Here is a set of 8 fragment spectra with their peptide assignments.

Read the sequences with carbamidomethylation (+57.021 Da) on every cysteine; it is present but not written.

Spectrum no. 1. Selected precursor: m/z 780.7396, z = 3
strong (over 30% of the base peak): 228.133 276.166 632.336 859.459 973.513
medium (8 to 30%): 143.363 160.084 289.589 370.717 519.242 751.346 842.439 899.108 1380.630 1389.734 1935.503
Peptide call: LNVEVDTAPTVDLNQVLNETR, very likely
Molecular formula: C99H166N28O37
Mass error: +0.0 ppm
Matched intensity: 64%
Bond coverage: 7 of 20
Source protein: Keratin, type I cuticular Ha4 (KRT34, O76011)
Peak labels:
* 228.133 = b2
* 276.166 = y2
* 519.242 = y4
* 632.336 = y5
* 842.439 = b8
* 859.459 = y7
* 973.513 = y8

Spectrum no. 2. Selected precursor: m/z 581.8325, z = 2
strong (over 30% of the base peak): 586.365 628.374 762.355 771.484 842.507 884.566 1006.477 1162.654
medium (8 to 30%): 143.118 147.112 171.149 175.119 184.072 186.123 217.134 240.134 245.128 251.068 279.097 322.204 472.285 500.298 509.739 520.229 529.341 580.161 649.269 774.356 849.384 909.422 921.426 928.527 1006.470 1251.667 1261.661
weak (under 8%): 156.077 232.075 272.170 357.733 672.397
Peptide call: YDLGKGAAVIR, near certain
Molecular formula: C52H87N15O15
Mass error: -0.1 ppm
Matched intensity: 41%
Bond coverage: 7 of 10
Source protein: Agrin (AGRN, O00468)
Peak labels:
* 175.119 = y1
* 279.097 = b2
* 357.733 = y7^2+
* 500.298 = y10^2+
* 529.341 = y5
* 586.365 = y6
* 771.484 = y8
* 884.566 = y9
* 1162.654 = precursor

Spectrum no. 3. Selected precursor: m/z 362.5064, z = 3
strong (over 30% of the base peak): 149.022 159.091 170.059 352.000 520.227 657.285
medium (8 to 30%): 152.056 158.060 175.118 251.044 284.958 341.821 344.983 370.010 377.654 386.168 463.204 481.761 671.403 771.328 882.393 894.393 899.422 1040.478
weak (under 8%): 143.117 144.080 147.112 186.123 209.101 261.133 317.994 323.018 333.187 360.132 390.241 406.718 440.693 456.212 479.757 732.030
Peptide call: WKNHGCQR, near certain
Molecular formula: C45H68N18O12S
Mass error: -1.0 ppm
Matched intensity: 42%
Bond coverage: 6 of 7
Source protein: Protein-glutamine gamma-glutamyltransferase 2 (TGM2, P21980)
Peak labels:
* 159.091 = imm. W
* 175.118 = y1
* 377.654 = y6-NH3^2+
* 386.168 = y6^2+
* 463.204 = y3
* 520.227 = y4
* 657.285 = y5
* 771.328 = y6
* 882.393 = y7-NH3
* 899.422 = y7

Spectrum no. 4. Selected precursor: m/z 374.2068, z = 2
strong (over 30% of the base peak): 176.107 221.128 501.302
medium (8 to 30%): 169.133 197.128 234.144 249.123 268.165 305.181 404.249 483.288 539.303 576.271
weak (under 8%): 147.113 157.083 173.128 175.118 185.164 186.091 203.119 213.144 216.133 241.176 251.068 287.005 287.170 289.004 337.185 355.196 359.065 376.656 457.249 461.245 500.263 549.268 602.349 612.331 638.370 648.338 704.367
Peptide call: VM[Oxidation]IGSPK, very likely
Molecular formula: C32H58N8O10S
Mass error: -0.8 ppm
Matched intensity: 29%
Bond coverage: 3 of 6
Source protein: Tensin-3 (TNS3, Q68CZ2)
Peak labels:
* 147.113 = y1
* 355.196 = IGSP internal
* 483.288 = y5-H2O
* 501.302 = y5
* 648.338 = y6

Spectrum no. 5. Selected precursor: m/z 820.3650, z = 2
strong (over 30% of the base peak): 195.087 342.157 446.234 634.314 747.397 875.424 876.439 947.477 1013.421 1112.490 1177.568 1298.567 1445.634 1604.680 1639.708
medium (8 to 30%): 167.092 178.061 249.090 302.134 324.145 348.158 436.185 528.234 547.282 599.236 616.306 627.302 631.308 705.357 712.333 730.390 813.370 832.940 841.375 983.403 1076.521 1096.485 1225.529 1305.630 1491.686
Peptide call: GHFWVGDELYCEK, near certain
Molecular formula: C75H102N18O22S
Mass error: +1.1 ppm
Matched intensity: 50%
Bond coverage: 7 of 12
Source protein: PDZ and LIM domain protein 2 (PDLIM2, Q96JY6)
Peak labels:
* 167.092 = a2
* 195.087 = b2
* 324.145 = b3-H2O
* 342.157 = b3
* 436.185 = y3
* 528.234 = b4
* 627.302 = b5
* 712.333 = y5
* 841.375 = y6
* 1013.421 = y8
* 1112.490 = y9
* 1298.567 = y10
* 1445.634 = y11
* 1639.708 = precursor

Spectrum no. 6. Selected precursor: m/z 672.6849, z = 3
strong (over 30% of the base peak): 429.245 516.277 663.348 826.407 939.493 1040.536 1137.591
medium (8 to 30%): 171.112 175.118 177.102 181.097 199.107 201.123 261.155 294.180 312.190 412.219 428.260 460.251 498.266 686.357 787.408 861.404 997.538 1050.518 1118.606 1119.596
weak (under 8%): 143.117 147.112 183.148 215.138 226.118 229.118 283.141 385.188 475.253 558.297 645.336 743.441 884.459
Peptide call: QALDYVELSPLTQASPQR, very likely
Molecular formula: C88H142N24O30
Mass error: +0.2 ppm
Matched intensity: 7%
Bond coverage: 5 of 17
Source protein: TRIO and F-actin-binding protein (TRIOBP, Q9H2D6)
Peak labels:
* 175.118 = y1
* 558.297 = y5
* 686.357 = y6
* 787.408 = y7
* 997.538 = y9

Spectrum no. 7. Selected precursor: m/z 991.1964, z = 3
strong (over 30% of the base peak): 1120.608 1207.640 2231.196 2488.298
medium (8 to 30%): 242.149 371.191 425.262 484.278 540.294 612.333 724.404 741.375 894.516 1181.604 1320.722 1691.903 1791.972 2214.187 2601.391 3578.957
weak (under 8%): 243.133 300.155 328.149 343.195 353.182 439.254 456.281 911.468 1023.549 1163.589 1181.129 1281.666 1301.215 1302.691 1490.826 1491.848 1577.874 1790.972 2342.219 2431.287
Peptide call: AGLELGAEPETIVNSGLISPEGLAIDHIR, near certain
Molecular formula: C130H215N35O44
Mass error: +0.4 ppm
Matched intensity: 92%
Bond coverage: 18 of 28
Source protein: Nidogen-2 (NID2, Q14112)
Peak labels:
* 242.149 = b3
* 243.133 = LE internal
* 300.155 = GLE internal
* 328.149 = PET internal
* 343.195 = a4
* 353.182 = b4-H2O
* 371.191 = b4
* 425.262 = y3
* 456.281 = a5
* 484.278 = b5
* 540.294 = y4
* 612.333 = b7
* 724.404 = y6
* 741.375 = b8
* 894.516 = y8
* 1023.549 = y9
* 1120.608 = y10
* 1163.589 = b12-H2O
* 1181.604 = b12
* 1207.640 = y11
* 1320.722 = y12
* 1490.826 = y14
* 1577.874 = y15
* 1691.903 = y16
* 1790.972 = y17
* 1791.972 = y17 13C
* 2214.187 = y21-NH3
* 2231.196 = y21
* 2342.219 = y22-H2O
* 2431.287 = y23
* 2488.298 = y24
* 2601.391 = y25

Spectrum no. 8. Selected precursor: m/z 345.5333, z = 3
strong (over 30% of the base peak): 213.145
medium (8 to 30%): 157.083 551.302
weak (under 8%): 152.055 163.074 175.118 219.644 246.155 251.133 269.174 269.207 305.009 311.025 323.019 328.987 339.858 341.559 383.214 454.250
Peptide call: QKQVPAHAR, very likely
Molecular formula: C44H75N17O12
Mass error: -0.0 ppm
Matched intensity: 15%
Bond coverage: 5 of 8
Source protein: Complement factor B (CFB, P00751)
Peak labels:
* 175.118 = y1
* 246.155 = y2
* 339.858 = precursor-NH3^3+
* 383.214 = y3
* 454.250 = y4
* 551.302 = y5

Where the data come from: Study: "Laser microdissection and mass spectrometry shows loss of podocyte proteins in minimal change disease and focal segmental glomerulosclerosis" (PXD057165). The sample under study is from Homo sapiens. The digestion used trypsin. Spectra were acquired on Q Exactive.